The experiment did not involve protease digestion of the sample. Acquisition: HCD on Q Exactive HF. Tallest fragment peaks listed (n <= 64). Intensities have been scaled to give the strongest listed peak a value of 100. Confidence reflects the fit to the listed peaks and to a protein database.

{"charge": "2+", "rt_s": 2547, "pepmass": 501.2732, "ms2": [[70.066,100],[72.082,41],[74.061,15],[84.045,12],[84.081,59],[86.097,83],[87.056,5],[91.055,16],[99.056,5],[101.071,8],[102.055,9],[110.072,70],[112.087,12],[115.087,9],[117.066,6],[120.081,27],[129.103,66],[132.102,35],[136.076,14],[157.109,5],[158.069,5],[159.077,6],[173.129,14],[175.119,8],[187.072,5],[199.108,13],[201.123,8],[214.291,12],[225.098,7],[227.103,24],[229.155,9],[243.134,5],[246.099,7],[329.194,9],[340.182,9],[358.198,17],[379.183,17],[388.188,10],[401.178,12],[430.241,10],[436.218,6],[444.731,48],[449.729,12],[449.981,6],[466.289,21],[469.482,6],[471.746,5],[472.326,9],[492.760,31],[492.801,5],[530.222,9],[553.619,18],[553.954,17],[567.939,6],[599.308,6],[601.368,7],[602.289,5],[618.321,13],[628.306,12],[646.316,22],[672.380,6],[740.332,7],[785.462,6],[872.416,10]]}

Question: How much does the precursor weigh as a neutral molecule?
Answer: A neutral mass of 1000.532 Da follows from (m/z − 1.00728) × 2.

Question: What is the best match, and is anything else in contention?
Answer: REDEARLL
Match probability: 95%

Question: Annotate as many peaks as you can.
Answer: 86.10 = imm. L/I; 132.10 = y(1); 492.76 = parent-NH3 2+; 379.18 = b(6) 2+; 112.09 = imm. R-NH3; 84.05 = imm. E-H2O; 401.18 = b(3); 102.06 = imm. E; 472.33 = y(4); 530.22 = b(4); 601.37 = y(5); 740.33 = b(6)-NH3

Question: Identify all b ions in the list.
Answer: b3, b4 and b6.